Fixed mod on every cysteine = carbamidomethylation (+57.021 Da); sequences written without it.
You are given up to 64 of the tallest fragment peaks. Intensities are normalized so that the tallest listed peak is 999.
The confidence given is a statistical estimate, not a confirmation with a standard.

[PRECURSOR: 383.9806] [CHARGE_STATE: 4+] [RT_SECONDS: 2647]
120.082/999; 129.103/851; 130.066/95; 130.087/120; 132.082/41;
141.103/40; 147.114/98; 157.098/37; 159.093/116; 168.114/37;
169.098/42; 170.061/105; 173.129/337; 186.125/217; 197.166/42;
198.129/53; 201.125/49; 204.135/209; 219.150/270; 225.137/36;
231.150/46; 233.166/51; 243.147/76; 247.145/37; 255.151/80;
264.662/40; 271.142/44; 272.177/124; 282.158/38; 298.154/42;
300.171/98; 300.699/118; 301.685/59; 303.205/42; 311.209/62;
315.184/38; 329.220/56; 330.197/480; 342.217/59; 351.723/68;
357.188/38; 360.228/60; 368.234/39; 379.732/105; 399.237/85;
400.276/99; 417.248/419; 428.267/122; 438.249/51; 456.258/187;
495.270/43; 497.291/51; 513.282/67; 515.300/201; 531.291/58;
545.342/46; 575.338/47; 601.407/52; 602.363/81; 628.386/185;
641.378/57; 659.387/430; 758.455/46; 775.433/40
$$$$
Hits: {"SLKWIFVGGKGGVGK": "99%"}
Mods: none | Mass error: +3.8 ppm | Bonds covered: 13 of 14 | Protein match: ATPase GET3 (GET3, O43681) | Position in protein: 36-50 | Residues whose order the peaks leave open: S1-L2
Annotation: 120.082 is immonium F; 129.103 is y1-H2O+; 130.087 is y1-NH3+; 147.114 is y1+; 157.098 is VG internal; 159.093 is immonium W; 173.129 is a2+; 186.125 is y2-H2O+; 201.125 is b2+; 204.135 is y2+; 219.150 is FV-CO internal; 243.147 is GGK internal; 247.145 is FV internal; 264.662 is y6-NH3++; 271.142 is GGVG internal; 272.177 is WI-CO internal; 300.171 is WI internal; 301.685 is y7++; 303.205 is y3+; 311.209 is b3-H2O+; 315.184 is KW internal; 329.220 is b3+; 330.197 is y8++; 342.217 is y4-H2O+; 360.228 is y4+; 379.732 is y9++; 417.248 is y5+; 428.267 is LKW internal; 497.291 is b4-H2O+; 515.300 is b4+; 545.342 is y6+; 575.338 is KWIF internal; 602.363 is y7+; 628.386 is b5+; 659.387 is y8+; 758.455 is y9+

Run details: Taxon: Homo sapiens. Protein digestion was performed with trypsin. Precursors were fragmented using HCD.